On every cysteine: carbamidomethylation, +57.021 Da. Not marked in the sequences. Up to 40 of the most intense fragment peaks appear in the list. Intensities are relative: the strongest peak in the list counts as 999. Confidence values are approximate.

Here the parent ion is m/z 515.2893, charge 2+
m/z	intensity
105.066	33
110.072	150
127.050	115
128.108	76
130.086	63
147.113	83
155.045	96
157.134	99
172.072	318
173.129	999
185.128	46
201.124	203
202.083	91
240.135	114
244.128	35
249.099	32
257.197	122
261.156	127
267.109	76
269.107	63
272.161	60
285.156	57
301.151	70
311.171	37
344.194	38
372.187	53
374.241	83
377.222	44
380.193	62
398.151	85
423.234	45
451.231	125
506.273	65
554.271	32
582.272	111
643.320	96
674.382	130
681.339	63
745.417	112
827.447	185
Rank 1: GNLASNVLNK
Probability correct: 99%
Other contenders: none
Mods: none
Formula: C43H76N14O15
Precursor mass error: +2.5 ppm
Share of listed intensity explained: 29%
Bond coverage: 6 of 9
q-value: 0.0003
From protein: Arginine--tRNA ligase (argS, S6A824)
Neutral mass: 1028.564 Da
Residues the ladder does not order: G1-N2, S5-V7
Peak assignments:
172.072,b2
674.382,y6
261.156,y2
745.417,y7
155.045,b2-NH3
147.113,y1
374.241,y3
301.151,internal-SNV
130.086,y1-NH3
272.161,internal-LAS
285.156,b3
372.187,internal-ASNV
244.128,y2-NH3

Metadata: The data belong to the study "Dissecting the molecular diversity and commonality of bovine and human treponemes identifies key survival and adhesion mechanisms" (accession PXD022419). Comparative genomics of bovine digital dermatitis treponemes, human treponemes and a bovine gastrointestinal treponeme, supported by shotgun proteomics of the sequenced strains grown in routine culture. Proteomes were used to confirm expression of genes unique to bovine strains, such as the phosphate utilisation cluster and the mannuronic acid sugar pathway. Cell pellets lysed in SDS/DTT with heating and sonication, FASP digestion with trypsin, desalted; nanoLC on a 50 cm C18 column with a 90 min gradient; Q Exactive data-dependent top-10 HCD. Conditions of this sample: organism: Treponema pedis; material: cell pellet. For digestion, trypsin was used. Tandem mass spectra were obtained on Q Exactive.